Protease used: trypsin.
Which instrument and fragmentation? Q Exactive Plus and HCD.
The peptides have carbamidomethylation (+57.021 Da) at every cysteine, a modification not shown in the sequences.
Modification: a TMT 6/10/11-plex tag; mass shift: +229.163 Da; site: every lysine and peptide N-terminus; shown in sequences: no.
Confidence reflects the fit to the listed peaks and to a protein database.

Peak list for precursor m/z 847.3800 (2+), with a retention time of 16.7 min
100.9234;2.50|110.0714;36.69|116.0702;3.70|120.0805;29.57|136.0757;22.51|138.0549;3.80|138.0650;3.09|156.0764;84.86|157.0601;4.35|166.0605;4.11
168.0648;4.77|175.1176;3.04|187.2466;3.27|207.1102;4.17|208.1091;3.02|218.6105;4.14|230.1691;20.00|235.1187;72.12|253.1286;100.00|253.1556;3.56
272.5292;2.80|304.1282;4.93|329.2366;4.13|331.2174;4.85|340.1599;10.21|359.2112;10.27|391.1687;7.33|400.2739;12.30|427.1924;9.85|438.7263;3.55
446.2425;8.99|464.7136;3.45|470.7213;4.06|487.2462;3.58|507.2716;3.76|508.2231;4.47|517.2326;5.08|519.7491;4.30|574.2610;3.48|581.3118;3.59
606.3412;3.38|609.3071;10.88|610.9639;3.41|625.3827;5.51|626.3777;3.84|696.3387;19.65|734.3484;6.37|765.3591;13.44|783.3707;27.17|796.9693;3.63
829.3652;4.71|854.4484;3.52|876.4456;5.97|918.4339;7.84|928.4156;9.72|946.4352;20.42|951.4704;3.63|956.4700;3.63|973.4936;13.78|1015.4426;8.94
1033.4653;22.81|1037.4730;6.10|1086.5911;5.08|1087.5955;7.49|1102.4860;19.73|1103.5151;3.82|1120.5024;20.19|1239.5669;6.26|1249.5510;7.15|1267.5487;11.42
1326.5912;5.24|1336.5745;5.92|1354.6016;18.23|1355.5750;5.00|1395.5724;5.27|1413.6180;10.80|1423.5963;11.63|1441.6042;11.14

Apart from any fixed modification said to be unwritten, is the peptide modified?
No, none to report.

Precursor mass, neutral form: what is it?
Subtract 1.00728 from the m/z and multiply the result by 2: 1692.745 Da.

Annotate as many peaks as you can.
y1 +H 156.0764
y2 +P 253.1286
y3 +S 340.1599
y4 +S 427.1924
y5 +F 574.2610
b1 +E 359.2112
b2 +S 446.2425
b3 +Y 609.3071
b4 +S 696.3387
b5 +S 783.3707
b6 +Y 946.4352
b7 +S 1033.4653
b8 +S 1120.5024
b10 +FS 1354.6016
y1-H2O 138.0650
y2-H2O 235.1187
b5-H2O 765.3591
b6-H2O 928.4156
b8-H2O 1102.4860
b9-H2O 1249.5510
b10-H2O 1336.5745
a1 331.2174
a3 581.3118
a6 918.4339
immonium H 110.0714
immonium F 120.0805
immonium Y 136.0757
tag ion 230.1691

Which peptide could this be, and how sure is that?
ESYSSYSSFSSPH
ID confidence: confident

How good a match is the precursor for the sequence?
Expected m/z 847.3808; deviation -0.9 ppm.

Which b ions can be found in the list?
b1, b2, b3, b4, b5, b6, b7, b8 and b10.

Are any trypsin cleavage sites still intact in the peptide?
None.